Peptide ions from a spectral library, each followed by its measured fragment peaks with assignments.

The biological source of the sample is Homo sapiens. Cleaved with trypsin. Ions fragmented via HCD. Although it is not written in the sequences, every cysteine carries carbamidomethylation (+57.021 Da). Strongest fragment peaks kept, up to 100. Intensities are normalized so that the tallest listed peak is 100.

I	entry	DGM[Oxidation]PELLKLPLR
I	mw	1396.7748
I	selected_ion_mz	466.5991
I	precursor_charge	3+
101.071: 8,
102.055: 11 <Imm-E>,
110.071: 16,
112.087: 8 <Imm-R-NH3>,
113.071: 5,
115.087: 8,
116.071: 10,
120.081: 100,
124.039: 17,
127.050: 10,
129.102: 92,
130.065: 5,
130.086: 15,
136.076: 37,
139.050: 7,
141.102: 6,
143.118: 9,
145.061: 10 <a2>,
147.112: 18,
155.081: 8,
157.133: 11,
158.092: 11 <y1-NH3>,
159.076: 5,
165.102: 5,
169.134: 12,
170.117: 5,
171.149: 6,
172.071: 5,
173.056: 16 <b2>,
173.129: 13,
175.119: 79 <y1>,
183.112: 6,
183.149: 10,
185.165: 5,
186.123: 5,
188.037: 5,
193.132: 6 <y3^2>,
197.128: 5,
199.107: 32,
199.180: 13,
201.123: 12,
210.087: 22,
211.144: 7,
215.139: 7,
227.102: 56,
227.175: 6,
229.154: 5,
233.131: 15,
233.165: 22,
242.186: 7,
256.092: 10 <b3-CH4SO>,
260.196: 6,
261.158: 7,
271.176: 9 <y2-NH3>,
277.215: 11,
285.170: 16,
288.203: 15 <y2>,
302.080: 6 <b3-H2O>,
320.091: 9 <b3>,
332.222: 7,
340.186: 40 <internal PEL>,
359.239: 5,
361.026: 6,
363.024: 7,
368.229: 11 <y3-NH3>,
385.255: 62 <y3>,
398.247: 5,
401.288: 11,
421.318: 17,
426.805: 6 <y7^2>,
430.264: 10,
448.279: 36,
448.339: 10,
449.352: 72,
451.228: 16,
453.275: 8,
456.773: 7,
472.323: 6,
489.277: 8,
491.325: 6 <y8^2>,
498.339: 42 <y4>,
511.335: 9,
514.371: 15,
539.852: 32 <y9^2>,
547.297: 6,
548.362: 7,
600.380: 10,
617.334: 5,
619.394: 8,
626.434: 52 <y5>,
643.412: 5,
670.439: 7,
671.361: 29,
676.430: 5,
706.449: 7,
708.349: 7,
739.518: 36 <y6>,
818.429: 10,
852.604: 34 <y7>,
981.642: 14 <y8>
Conf.: secure

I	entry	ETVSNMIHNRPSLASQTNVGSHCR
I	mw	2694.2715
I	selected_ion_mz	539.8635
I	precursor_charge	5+
101.071: 12 <Imm-Q>,
104.053: 4 <Imm-M>,
110.072: 21 <Imm-H>,
120.081: 6,
129.066: 6,
140.071: 28,
159.113: 5,
167.082: 5,
173.129: 12,
185.092: 22,
195.077: 5,
198.087: 4,
202.082: 13,
210.280: 62,
212.103: 5,
213.087: 6 <b2-H2O>,
216.098: 5,
221.129: 36,
236.608: 6 <y3^2>,
240.098: 15,
249.124: 5,
266.150: 13,
280.124: 4 <y4^2>,
294.144: 13,
304.294: 31,
308.634: 15 <y5^2>,
341.147: 4,
358.169: 12 <y6^2>,
465.715: 6 <y8^2>,
472.210: 6 <y3>,
501.253: 5,
509.506: 6,
520.738: 4 <y9-H2O^2>,
526.517: 5,
530.774: 7,
531.023: 5,
535.029: 18,
535.277: 20,
542.018: 7,
545.267: 4,
559.240: 14 <y4>,
561.969: 4,
566.269: 4,
566.772: 4,
570.527: 13,
573.265: 7 <y10^2>,
576.986: 5,
583.775: 16,
584.028: 6,
586.521: 4,
587.783: 18,
587.981: 4,
588.030: 48,
588.279: 30,
592.284: 59,
592.535: 79,
595.292: 13 <y16^3>,
595.959: 6,
599.984: 5,
603.798: 4,
611.308: 7,
613.298: 5,
613.546: 5,
616.262: 100 <y5>,
617.053: 24,
617.310: 35,
617.803: 16,
624.325: 4,
624.658: 13,
626.245: 5,
630.333: 35,
635.301: 7,
635.635: 11,
640.981: 30 <y17^3>,
641.313: 48 <y17^3 isotope>,
667.837: 4,
678.673: 18 <y18^3>,
709.852: 5,
715.331: 16 <y6>,
718.854: 12,
719.356: 15,
723.021: 5,
746.903: 6,
760.372: 16 <y20^3>,
764.024: 4,
766.887: 5 <b14-H2O^2>,
767.386: 5 <b14-NH3^2>,
768.457: 4,
769.386: 7,
775.411: 4,
784.028: 4,
789.372: 4 <y21^3>,
810.402: 5 <b15-H2O^2>,
818.918: 5,
825.940: 7,
826.402: 15 <y15-H2O^2>,
829.370: 14 <y7>,
875.932: 15,
1213.547: 4,
1295.708: 4
Conf.: secure

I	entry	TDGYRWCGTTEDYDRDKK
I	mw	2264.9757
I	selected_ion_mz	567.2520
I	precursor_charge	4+
101.072: 10,
101.108: 5 <Imm-K>,
102.056: 18 <Imm-E>,
110.072: 19,
120.081: 10,
127.051: 6,
127.087: 14,
129.066: 41,
129.103: 100 <y1-H2O>,
130.066: 28,
130.087: 39 <y1-NH3>,
133.044: 12 <Imm-C(cam)>,
136.076: 39 <Imm-Y>,
145.061: 9,
145.098: 12,
147.113: 44 <y1>,
153.066: 6,
155.082: 7,
159.092: 12 <Imm-W>,
166.062: 8,
166.114: 5,
169.134: 25,
171.077: 58,
173.056: 8,
175.120: 18,
185.093: 8,
189.088: 39 <a2>,
193.098: 11,
199.072: 8 <b2-H2O>,
203.103: 10,
210.026: 10,
212.104: 5,
213.088: 5,
217.083: 33 <b2>,
217.138: 12,
220.110: 6,
231.097: 6,
237.135: 17,
257.198: 7 <y2-H2O>,
272.136: 7,
273.671: 7 <y4^2>,
275.209: 34 <y2>,
290.146: 20,
377.195: 10 <internal GYR>,
400.232: 6 <internal RDK>,
405.167: 5,
412.718: 11 <y6^2>,
476.209: 9,
492.220: 5 <internal DGYR>,
512.689: 5,
534.613: 7,
546.337: 8 <y4>,
550.226: 13 <internal DYDR>,
562.222: 10,
569.234: 5,
585.275: 5 <y9^2>,
604.763: 5,
605.287: 8,
613.334: 8,
618.767: 8,
661.361: 6 <y5>,
665.256: 5,
677.971: 9,
678.314: 23,
683.975: 12 <y16^3>,
689.334: 8,
695.308: 8,
696.322: 10,
722.316: 5 <y17^3>,
723.310: 10,
727.331: 9,
750.893: 6,
772.401: 10,
780.319: 8,
788.239: 8,
793.347: 11,
794.340: 6,
801.421: 7,
811.354: 5,
824.432: 15 <y6>,
838.333: 6,
852.364: 6,
853.370: 7,
881.361: 6,
888.359: 27,
895.351: 10,
897.368: 7,
921.438: 6 <y7-H2O>,
922.419: 9 <y7-NH3>,
939.455: 22 <y7>,
945.872: 10,
952.407: 15,
961.409: 8,
1010.421: 6,
1050.489: 6 <y8-H2O>,
1053.415: 5,
1068.502: 12 <y8>,
1169.532: 7 <y9>,
1225.661: 7,
1226.486: 10
Conf.: secure

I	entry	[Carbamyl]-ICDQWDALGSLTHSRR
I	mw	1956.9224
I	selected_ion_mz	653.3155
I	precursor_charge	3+
136.075: 18,
143.118: 5,
147.112: 8,
157.097: 32 <b1>,
159.092: 8 <Imm-W>,
175.085: 6,
175.119: 38 <y1>,
183.149: 5,
191.047: 7,
197.128: 4 <internal LT-H2O>,
199.180: 9,
215.139: 6 <internal LT>,
224.290: 4,
226.121: 3,
227.175: 19,
244.092: 15 <internal DQ>,
245.133: 4,
246.125: 3,
261.156: 6,
274.120: 6,
276.064: 24 <internal CD>,
293.093: 5,
300.097: 3,
317.127: 9 <b2>,
324.118: 4,
338.115: 5,
355.068: 6,
359.029: 4,
360.029: 5,
386.150: 5,
390.111: 7,
404.123: 26 <internal CDQ>,
413.147: 6,
428.743: 4 <y7^2>,
439.255: 5,
457.252: 18 <y8^2>,
489.246: 9,
503.284: 4,
513.795: 15 <y9^2>,
538.290: 5 <y4-NH3>,
549.311: 100 <y10^2>,
597.814: 4,
606.823: 35 <y11^2>,
607.328: 37 <y11^2 isotope>,
611.322: 4,
637.281: 6,
683.350: 5,
699.383: 5,
699.866: 50 <y12^2>,
700.369: 64 <y12^2 isotope>,
703.349: 14,
746.867: 6,
752.417: 5 <y6-NH3>,
754.885: 17 <y13-H2O^2>,
755.382: 45 <y13-NH3^2>,
763.892: 41 <y13^2>,
764.398: 50 <y13^2 isotope>,
781.908: 5,
812.905: 6,
821.407: 57 <y14^2>,
882.414: 7,
892.919: 9,
893.415: 15,
896.472: 22 <y8-NH3>,
901.423: 73 <y15^2>,
1080.557: 6
Conf.: secure

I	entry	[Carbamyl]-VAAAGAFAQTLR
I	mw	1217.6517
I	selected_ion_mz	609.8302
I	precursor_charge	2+
183.188: 9,
184.072: 3,
195.110: 3,
197.126: 3,
200.102: 5 <internal AQ>,
214.118: 82 <b2>,
226.118: 4,
242.149: 6,
243.143: 2,
257.159: 4 <a3>,
271.138: 6 <internal AAAG>,
285.155: 71 <b3>,
285.187: 2,
288.200: 4 <y2>,
337.659: 2,
339.201: 5,
355.069: 11,
356.190: 22 <b4>,
356.251: 3,
357.198: 3,
360.170: 3,
389.249: 6 <y3>,
393.247: 2,
398.285: 4,
410.594: 2,
413.213: 27 <b5>,
438.268: 3,
446.814: 14,
459.335: 3,
470.272: 2,
484.250: 11 <b6>,
489.644: 3,
500.377: 2,
515.244: 7,
517.308: 12 <y4>,
533.255: 19,
543.352: 4,
545.841: 2,
546.345: 2,
546.677: 3,
563.335: 3,
567.360: 3,
569.686: 2,
570.027: 2,
570.369: 5,
571.391: 81,
574.696: 6,
575.030: 5,
576.404: 4,
580.354: 7,
583.399: 6,
584.323: 5,
587.394: 7,
588.343: 28 <y5>,
588.856: 50,
589.348: 51,
592.333: 4,
598.041: 9,
598.378: 8,
598.707: 4,
599.453: 5,
601.379: 4,
601.622: 7,
601.871: 4,
603.048: 24,
603.382: 21,
603.716: 10,
606.123: 5,
650.370: 5,
671.486: 4,
673.899: 5,
698.513: 3,
700.477: 3,
719.327: 4,
730.361: 2,
732.376: 3,
735.412: 43 <y6>,
742.562: 2,
763.461: 7,
770.572: 4,
775.940: 3,
787.509: 13,
795.567: 14,
806.450: 24 <y7>,
846.459: 4,
854.468: 32,
862.515: 3,
863.470: 100 <y8>,
892.623: 14,
934.508: 57 <y9>,
943.598: 4,
963.556: 2,
979.654: 9,
980.644: 4,
1005.544: 17 <y10>,
1055.575: 2,
1058.574: 3 <y11-H2O>,
1070.598: 3,
1076.581: 18 <y11>,
1209.658: 3
Conf.: secure

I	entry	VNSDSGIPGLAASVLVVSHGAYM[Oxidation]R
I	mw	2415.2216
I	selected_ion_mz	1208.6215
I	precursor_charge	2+
119.123: 5,
165.517: 5,
191.995: 5,
192.648: 6,
193.654: 7,
204.735: 6,
214.119: 5 <b2>,
215.215: 5,
250.588: 5,
411.523: 6,
444.138: 8,
543.207: 10 <b6-NH3>,
557.220: 14,
560.229: 26 <b6>,
574.250: 27,
596.336: 9,
613.281: 12 <y5>,
628.296: 12,
637.527: 7,
645.322: 10 <a7>,
655.297: 14 <b7-H2O>,
656.290: 33 <b7-NH3>,
673.316: 43 <b7>,
708.375: 10,
750.349: 12 <y6>,
773.360: 13,
837.369: 54 <y7>,
840.468: 27 <y17-CH4SO^2>,
872.461: 100 <y17^2>,
907.565: 13,
932.524: 8,
936.442: 36 <y8>,
940.476: 13 <b10>,
1001.031: 28 <y20^2>,
1090.925: 8,
1148.579: 29 <y10>,
1176.618: 33 <precursor-CH4SO^2>,
1177.123: 63 <precursor-CH4SO^2 isotope>,
1199.615: 11 <precursor-H2O^2>,
1334.668: 20 <y12>,
1405.713: 12 <y13>,
1412.774: 9,
1476.761: 13 <y14>,
1477.754: 14 <y14 isotope>,
1679.919: 81 <y17-CH4SO>,
1743.918: 93 <y17>,
2284.890: 10
Conf.: secure